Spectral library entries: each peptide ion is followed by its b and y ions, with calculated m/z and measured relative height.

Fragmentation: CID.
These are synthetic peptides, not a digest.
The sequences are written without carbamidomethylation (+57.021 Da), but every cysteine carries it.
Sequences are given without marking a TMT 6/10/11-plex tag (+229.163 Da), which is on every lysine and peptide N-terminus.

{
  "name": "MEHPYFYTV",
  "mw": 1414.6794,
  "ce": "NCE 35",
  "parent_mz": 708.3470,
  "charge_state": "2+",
  "Mz": [362.686, 382.197, 444.218, 490.253, 517.752, 529.266, 599.284, 627.312, 649.807, 789.382, 887.428, 1034.497, 1197.560],
  "int": [3, 1, 36, 7, 100, 3, 60, 73, 37, 22, 26, 15, 3],
  "ion": ["b4^2+", "y3", "b5^2+", "b2", "b6^2+", "y4", "b7^2+", "b3", "b8^2+", "y6", "b5", "b6", "b7"]
}

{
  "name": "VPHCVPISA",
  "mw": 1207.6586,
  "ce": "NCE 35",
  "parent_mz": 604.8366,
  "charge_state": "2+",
  "Mz": [290.171, 329.239, 362.194, 387.224, 411.728, 460.255, 486.292, 516.797, 560.313, 563.350, 646.323, 723.381, 822.449, 880.435],
  "int": [1, 4, 10, 45, 33, 9, 4, 48, 15, 7, 1, 8, 100, 3],
  "ion": ["y3", "b1", "b4^2+", "y4", "b5^2+", "b6^2+", "y5", "b7^2+", "b8^2+", "b3", "y6", "b4", "b5", "y8"]
}

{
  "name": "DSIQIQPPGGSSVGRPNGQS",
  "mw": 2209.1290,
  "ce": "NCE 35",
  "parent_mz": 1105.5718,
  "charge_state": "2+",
  "Mz": [345.197, 432.229, 502.226, 545.313, 658.327, 673.372, 715.348, 769.390, 786.456, 814.417, 854.963, 901.449, 903.489, 914.514, 960.510, 988.481, 1011.567, 1045.502, 1053.051, 1199.576, 1222.663, 1296.629, 1309.695, 1424.688, 1495.795, 1537.772, 1665.830, 1708.918, 1778.914, 1865.946],
  "int": [6, 6, 1, 10, 1, 32, 4, 1, 27, 2, 5, 4, 2, 78, 5, 5, 3, 3, 18, 9, 1, 100, 1, 10, 2, 8, 5, 2, 1, 6],
  "ion": ["b1", "b2", "y5", "b3", "y6", "b4", "y7", "y16^2+", "b5", "y8", "b15^2+", "y9", "b16^2+", "b6", "b17^2+", "y10", "b7", "y11", "b19^2+", "y13", "b10", "y14", "b11", "y15", "b13", "y16", "y17", "b15", "y18", "y19"]
}

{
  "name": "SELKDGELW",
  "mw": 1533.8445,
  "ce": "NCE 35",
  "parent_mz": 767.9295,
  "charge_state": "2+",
  "Mz": [317.202, 318.181, 446.245, 447.224, 458.797, 516.310, 545.311, 559.329, 609.343, 609.832, 619.272, 665.885, 916.587, 976.530, 1031.614, 1088.635, 1089.614, 1217.678, 1218.657],
  "int": [3, 1, 10, 2, 10, 85, 11, 4, 74, 66, 1, 100, 3, 5, 2, 1, 8, 3, 4],
  "ion": ["b1", "y2", "b2", "y3", "b4^2+", "b5^2+", "y7^2+", "b3", "b7^2+", "y8^2+", "y5", "b8^2+", "b4", "y6", "b5", "b6", "y7", "b7", "y8"]
}

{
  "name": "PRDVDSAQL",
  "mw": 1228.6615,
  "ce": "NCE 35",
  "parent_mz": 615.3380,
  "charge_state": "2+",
  "Mz": [260.160, 327.223, 349.213, 406.727, 418.230, 450.243, 483.324, 485.761, 549.791, 598.351, 632.325, 697.419, 812.446, 899.478, 970.516, 1098.574],
  "int": [4, 2, 2, 88, 2, 11, 4, 23, 100, 47, 8, 3, 13, 5, 24, 4],
  "ion": ["y2", "b1", "b4^2+", "b5^2+", "y4", "b6^2+", "b2", "b7^2+", "b8^2+", "b3", "y6", "b4", "b5", "b6", "b7", "b8"]
}

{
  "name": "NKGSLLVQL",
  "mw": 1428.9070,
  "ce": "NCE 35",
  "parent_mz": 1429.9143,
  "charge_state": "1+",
  "Mz": [701.471, 758.492, 845.525, 958.609, 1071.693, 1086.708, 1170.761, 1298.820],
  "int": [11, 7, 15, 41, 85, 13, 100, 68],
  "ion": ["b2", "b3", "b4", "b5", "b6", "y8", "b7", "b8"]
}

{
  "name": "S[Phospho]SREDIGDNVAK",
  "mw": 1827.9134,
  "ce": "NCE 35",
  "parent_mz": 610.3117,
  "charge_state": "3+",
  "Mz": [320.654, 330.716, 376.276, 385.176, 397.169, 442.689, 447.313, 473.282, 484.201, 499.231, 527.742, 530.795, 546.381, 585.255, 595.317, 640.302, 642.277, 660.424, 673.367, 691.811, 716.883, 727.330, 769.344, 775.451, 832.473, 884.371, 945.557, 997.455, 1054.477, 1060.584, 1169.504, 1189.626],
  "int": [9, 2, 22, 9, 7, 48, 100, 3, 2, 21, 14, 1, 22, 67, 11, 2, 71, 69, 6, 87, 20, 16, 3, 8, 27, 3, 21, 2, 1, 5, 1, 3],
  "ion": ["b3^2+", "y4^2+", "y1", "b4^2+", "b1", "b5^2+", "y2", "y7^2+", "b2", "b6^2+", "b7^2+", "y8^2+", "y3", "b8^2+", "y9^2+", "b3", "b9^2+", "y4", "y10^2+", "b10^2+", "y11^2+", "b11^2+", "b4", "y5", "y6", "b5", "y7", "b6", "b7", "y8", "b8", "y9"]
}

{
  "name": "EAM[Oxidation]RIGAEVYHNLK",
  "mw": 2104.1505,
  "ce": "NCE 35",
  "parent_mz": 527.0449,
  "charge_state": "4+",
  "Mz": [370.734, 376.276, 452.250, 487.768, 489.360, 501.800, 539.607, 552.289, 577.285, 582.989, 601.824, 603.403, 630.351, 683.355, 686.893, 740.462, 751.885],
  "int": [17, 39, 3, 6, 36, 39, 47, 25, 19, 3, 31, 47, 8, 100, 8, 3, 17],
  "ion": ["y4^2+", "y1", "b6^2+", "b7^2+", "y2", "y6^2+", "b12^3+", "b8^2+", "b3", "y13^3+", "b9^2+", "y3", "y9^2+", "b10^2+", "y10^2+", "y4", "b11^2+"]
}

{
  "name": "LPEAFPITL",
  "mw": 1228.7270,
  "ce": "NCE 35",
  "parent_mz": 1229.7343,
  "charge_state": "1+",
  "Mz": [343.254, 443.286, 569.350, 590.355, 640.387, 787.455, 884.508, 887.487, 997.592, 1098.640],
  "int": [2, 8, 20, 3, 37, 100, 6, 34, 25, 69],
  "ion": ["b1", "y4", "b3", "y5", "b4", "b5", "b6", "y8", "b7", "b8"]
}

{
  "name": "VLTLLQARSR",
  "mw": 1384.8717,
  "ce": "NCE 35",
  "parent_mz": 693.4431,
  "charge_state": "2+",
  "Mz": [262.151, 329.239, 418.252, 442.323, 472.785, 489.289, 529.327, 543.370, 562.871, 606.387, 617.348, 656.454, 730.432, 769.539, 843.516, 897.597, 944.564, 968.634, 1057.648, 1124.735, 1211.767],
  "int": [12, 71, 12, 59, 12, 29, 29, 47, 65, 100, 35, 88, 35, 47, 24, 41, 35, 24, 41, 24, 47],
  "ion": ["y2", "b1", "y3", "b2", "y8^2+", "y4", "y9^2+", "b3", "b8^2+", "b9^2+", "y5", "b4", "y6", "b5", "y7", "b6", "y8", "b7", "y9", "b8", "b9"]
}

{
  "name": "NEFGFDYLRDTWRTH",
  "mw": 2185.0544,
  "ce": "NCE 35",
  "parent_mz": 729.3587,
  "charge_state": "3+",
  "Mz": [473.256, 486.244, 542.786, 620.324, 624.318, 686.348, 700.353, 743.862, 783.876, 794.386, 815.379, 824.414, 857.410, 887.425, 921.932, 939.441, 965.476, 1016.000, 1102.504],
  "int": [8, 24, 8, 4, 100, 12, 20, 28, 4, 4, 8, 4, 12, 8, 8, 60, 8, 16, 4],
  "ion": ["b2", "y7^2+", "y8^2+", "b3", "y9^2+", "b9^2+", "y5", "b10^2+", "y12^2+", "b11^2+", "y6", "b5", "y13^2+", "b12^2+", "y14^2+", "b6", "b13^2+", "b14^2+", "b7"]
}

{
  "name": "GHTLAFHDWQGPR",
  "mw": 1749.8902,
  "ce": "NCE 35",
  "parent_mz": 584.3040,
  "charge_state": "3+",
  "Mz": [175.119, 212.629, 263.153, 272.172, 287.192, 319.695, 329.193, 355.213, 424.251, 428.748, 448.212, 457.252, 497.277, 521.746, 525.298, 554.790, 557.265, 613.807, 638.382, 643.331, 647.830, 664.331, 709.419, 711.859, 732.860, 740.370, 758.358, 788.897, 856.488, 895.417, 993.547, 1042.485, 1113.522],
  "int": [2, 4, 13, 4, 3, 21, 16, 55, 14, 7, 53, 17, 17, 36, 18, 85, 31, 4, 28, 77, 10, 10, 57, 25, 3, 15, 100, 7, 66, 48, 2, 16, 11],
  "ion": ["y1", "b2^2+", "b3^2+", "y2", "b1", "b4^2+", "y3", "b5^2+", "b2", "b6^2+", "y7^2+", "y4", "b7^2+", "y8^2+", "b3", "b8^2+", "y9^2+", "y10^2+", "b4", "y5", "b9^2+", "y11^2+", "b5", "b10^2+", "y12^2+", "b11^2+", "y6", "b12^2+", "b6", "y7", "b7", "y8", "y9"]
}